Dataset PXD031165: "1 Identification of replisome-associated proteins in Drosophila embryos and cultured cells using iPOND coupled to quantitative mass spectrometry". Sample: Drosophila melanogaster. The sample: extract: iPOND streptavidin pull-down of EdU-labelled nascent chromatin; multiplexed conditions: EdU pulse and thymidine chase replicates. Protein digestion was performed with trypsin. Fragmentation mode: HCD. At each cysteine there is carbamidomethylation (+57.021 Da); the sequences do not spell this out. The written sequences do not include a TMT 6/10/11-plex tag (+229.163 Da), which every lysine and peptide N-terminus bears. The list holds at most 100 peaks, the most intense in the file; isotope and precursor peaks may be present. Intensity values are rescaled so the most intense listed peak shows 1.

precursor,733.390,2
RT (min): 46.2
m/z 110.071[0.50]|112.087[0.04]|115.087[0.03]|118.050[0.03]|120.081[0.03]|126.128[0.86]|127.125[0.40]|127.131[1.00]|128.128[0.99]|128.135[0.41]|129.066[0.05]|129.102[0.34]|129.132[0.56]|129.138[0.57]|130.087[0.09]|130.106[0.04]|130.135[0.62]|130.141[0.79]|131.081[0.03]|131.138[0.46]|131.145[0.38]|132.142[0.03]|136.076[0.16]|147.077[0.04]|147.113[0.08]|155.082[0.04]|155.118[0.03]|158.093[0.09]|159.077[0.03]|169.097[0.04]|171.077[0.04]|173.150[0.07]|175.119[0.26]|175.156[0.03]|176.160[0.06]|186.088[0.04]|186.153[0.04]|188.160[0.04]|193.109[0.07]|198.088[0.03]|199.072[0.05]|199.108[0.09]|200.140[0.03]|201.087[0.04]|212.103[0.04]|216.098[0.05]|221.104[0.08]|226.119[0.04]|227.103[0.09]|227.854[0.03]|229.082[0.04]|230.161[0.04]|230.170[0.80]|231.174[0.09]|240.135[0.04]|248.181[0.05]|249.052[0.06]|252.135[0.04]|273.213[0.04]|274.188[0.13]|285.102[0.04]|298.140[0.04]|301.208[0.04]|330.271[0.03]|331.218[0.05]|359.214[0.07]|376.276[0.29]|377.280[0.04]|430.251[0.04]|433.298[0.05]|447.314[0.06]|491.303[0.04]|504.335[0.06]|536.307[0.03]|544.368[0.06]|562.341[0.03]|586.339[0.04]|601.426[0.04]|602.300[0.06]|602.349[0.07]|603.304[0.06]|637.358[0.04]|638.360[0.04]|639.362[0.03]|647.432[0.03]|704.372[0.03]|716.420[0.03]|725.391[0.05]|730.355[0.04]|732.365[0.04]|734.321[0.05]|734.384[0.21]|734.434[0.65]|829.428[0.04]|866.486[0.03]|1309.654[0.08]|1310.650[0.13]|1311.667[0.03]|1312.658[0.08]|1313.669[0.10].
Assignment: EAGDGAVTCK, probable
Modified residues: only the fixed ones; Calculated mass: 1464.7648 Da; Explained intensity: 61%; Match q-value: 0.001; From protein: Filamin-A (cher, Q9VEN1); Protein positions: 1250-1259; Taxon: Drosophila melanogaster
Annotation:
127.131  reporter
128.128  reporter
126.128  reporter
230.170  cleaved tag
130.141  reporter
130.135  reporter
129.138  reporter
129.132  reporter
131.138  reporter
128.135  reporter
127.125  reporter
131.145  reporter
376.276  y1
231.174  cleaved tag isotope
359.214  b1
602.300  b4
331.218  a1
377.280  y1 isotope
730.355  b6
637.358  y3
430.251  b2
829.428  b7
132.142  reporter isotope
536.307  y2